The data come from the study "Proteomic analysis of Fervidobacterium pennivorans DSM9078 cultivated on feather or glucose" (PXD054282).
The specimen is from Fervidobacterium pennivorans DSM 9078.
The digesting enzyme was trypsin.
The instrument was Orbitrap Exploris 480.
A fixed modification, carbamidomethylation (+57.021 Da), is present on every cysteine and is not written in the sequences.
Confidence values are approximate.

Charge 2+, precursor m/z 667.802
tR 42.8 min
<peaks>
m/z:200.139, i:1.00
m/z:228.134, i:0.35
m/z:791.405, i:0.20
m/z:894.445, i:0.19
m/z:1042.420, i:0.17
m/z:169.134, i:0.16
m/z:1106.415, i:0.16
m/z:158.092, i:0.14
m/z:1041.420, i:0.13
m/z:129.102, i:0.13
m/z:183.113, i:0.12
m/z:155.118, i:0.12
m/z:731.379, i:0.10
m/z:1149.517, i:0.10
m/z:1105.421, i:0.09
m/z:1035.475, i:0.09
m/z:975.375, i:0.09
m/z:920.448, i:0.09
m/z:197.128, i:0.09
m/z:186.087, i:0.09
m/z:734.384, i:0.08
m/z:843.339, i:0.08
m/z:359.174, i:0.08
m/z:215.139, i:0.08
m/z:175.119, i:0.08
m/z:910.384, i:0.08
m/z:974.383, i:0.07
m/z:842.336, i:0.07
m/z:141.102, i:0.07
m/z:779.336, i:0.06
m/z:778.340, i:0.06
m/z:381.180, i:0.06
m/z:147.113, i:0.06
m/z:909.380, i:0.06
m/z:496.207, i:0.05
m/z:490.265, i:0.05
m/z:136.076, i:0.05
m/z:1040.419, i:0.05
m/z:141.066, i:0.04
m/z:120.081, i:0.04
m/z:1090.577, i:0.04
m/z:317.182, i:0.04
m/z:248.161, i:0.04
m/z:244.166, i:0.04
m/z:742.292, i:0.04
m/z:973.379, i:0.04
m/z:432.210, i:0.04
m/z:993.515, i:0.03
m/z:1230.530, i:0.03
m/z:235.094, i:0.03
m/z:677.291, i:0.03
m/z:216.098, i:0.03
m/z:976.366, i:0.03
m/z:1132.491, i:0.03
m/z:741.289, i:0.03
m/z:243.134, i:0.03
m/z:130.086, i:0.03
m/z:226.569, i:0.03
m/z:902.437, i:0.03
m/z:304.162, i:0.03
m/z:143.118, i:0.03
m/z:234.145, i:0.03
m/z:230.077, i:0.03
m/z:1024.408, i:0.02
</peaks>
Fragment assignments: 175.12 y1, 304.16 y2, 490.27 y4, 734.38 y6, 791.41 y7, 920.45 y8, 1035.48 y9, 1149.52 y10, 186.09 b2, 902.44 y8-H2O, 1132.49 y10-NH3, 158.09 a2, 120.08 Imm-F
Candidate: NANDEGPFSVER - 99%
Formula: C55H83N17O22 | Calculated mass: 1333.5899 Da | Share of listed intensity explained: 19% | Backbone bonds with an ion: 8 of 11 | Order taken from the database: N1-A2, P7-F8, S9-V10